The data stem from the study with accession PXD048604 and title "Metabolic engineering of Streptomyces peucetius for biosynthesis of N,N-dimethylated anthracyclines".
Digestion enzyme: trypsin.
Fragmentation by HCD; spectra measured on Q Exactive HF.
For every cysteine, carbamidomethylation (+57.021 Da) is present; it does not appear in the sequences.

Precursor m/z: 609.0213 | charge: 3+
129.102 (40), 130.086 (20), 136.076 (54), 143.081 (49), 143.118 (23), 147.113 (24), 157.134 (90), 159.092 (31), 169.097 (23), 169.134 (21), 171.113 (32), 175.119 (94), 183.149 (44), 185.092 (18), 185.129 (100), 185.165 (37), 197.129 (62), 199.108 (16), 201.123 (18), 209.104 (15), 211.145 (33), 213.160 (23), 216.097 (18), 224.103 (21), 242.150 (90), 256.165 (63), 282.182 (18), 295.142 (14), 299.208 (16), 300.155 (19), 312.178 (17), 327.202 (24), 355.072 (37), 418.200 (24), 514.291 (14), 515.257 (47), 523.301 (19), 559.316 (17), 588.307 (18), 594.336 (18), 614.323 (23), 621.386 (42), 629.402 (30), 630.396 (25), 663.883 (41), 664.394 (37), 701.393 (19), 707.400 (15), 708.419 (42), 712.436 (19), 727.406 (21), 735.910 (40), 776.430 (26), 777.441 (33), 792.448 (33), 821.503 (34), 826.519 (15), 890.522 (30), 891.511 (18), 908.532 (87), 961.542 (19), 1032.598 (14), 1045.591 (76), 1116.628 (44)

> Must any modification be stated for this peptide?
Negative.

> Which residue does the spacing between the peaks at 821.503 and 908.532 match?
Measured gap 87.029 versus residue mass 87.032: a match to serine (S).

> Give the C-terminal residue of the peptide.
The residue is arginine (R).

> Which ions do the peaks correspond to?
175.12: y1
312.18: y2
621.39: y5
708.42: y6
821.50: y7
908.53: y8
1045.59: y9
523.30: y9++
1116.63: y10
663.88: y12++
707.40: y13++
735.91: y14++
792.45: y15++
143.08: b2
242.15: b3
559.32: b12++
890.52: y8-H2O
891.51: y8-NH3
514.29: y9-H2O++
727.41: y14-NH3++
282.18: int PIA

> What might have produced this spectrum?
AAVLGSPIAHSLSPVLHR
Confidence: confident

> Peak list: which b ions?
b2, b3 and b12.

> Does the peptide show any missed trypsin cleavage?
Zero.

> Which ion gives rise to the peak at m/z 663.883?
m/z 663.883 is labelled y12++, which refers to the last 12 residues (PIAHSLSPVLHR), charge 2+.